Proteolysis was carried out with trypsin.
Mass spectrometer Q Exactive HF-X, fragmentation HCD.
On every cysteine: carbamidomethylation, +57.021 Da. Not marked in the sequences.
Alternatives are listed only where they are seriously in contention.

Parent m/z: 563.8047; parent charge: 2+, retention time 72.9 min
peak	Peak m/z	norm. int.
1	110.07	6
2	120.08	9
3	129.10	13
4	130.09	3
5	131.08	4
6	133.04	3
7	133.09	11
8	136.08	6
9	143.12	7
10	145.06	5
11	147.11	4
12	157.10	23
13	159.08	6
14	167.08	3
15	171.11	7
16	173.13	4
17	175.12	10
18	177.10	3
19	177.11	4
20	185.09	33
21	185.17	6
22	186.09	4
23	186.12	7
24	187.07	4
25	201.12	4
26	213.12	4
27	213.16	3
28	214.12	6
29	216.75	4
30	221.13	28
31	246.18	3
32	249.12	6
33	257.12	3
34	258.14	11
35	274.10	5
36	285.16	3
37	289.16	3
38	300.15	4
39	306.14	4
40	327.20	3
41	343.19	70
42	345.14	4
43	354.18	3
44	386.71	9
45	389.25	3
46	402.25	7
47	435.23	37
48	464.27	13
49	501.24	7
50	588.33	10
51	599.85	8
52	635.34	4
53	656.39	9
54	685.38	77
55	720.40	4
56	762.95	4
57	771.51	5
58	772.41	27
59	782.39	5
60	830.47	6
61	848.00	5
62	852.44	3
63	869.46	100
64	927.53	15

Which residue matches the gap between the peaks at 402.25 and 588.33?
Gap of 186.08 observed, consistent with residue mass 186.08 for tryptophan (W).

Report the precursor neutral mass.
It is 1125.595 Da, since (m/z − 1.00728) × 2 gives that value.

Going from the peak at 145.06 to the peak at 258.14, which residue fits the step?
They sit 113.08 apart, and that matches leucine or isoleucine (L/I) (residue mass 113.08).

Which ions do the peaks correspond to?
175.12 -> y1, 402.25 -> y3, 588.33 -> y4, 685.38 -> y5, 343.19 -> y5^2, 772.41 -> y6, 386.71 -> y6^2, 869.46 -> y7, 435.23 -> y7^2, 145.06 -> b2, 258.14 -> b3, 852.44 -> y7-17, 143.12 -> int GL-28, 157.10 -> int PS-28, 167.08 -> int PS-18, 171.11 -> int GL, 185.09 -> int PS

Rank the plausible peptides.
1. SGLPSPWQVR, probability 99%

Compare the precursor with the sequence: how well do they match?
The theoretical m/z is 563.8038, which gives an error of +1.6 ppm.

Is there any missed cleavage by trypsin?
The peptide contains none.

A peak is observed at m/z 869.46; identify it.
The m/z 869.46 peak is y7, meaning the last 7 residues (PSPWQVR), charge 1+.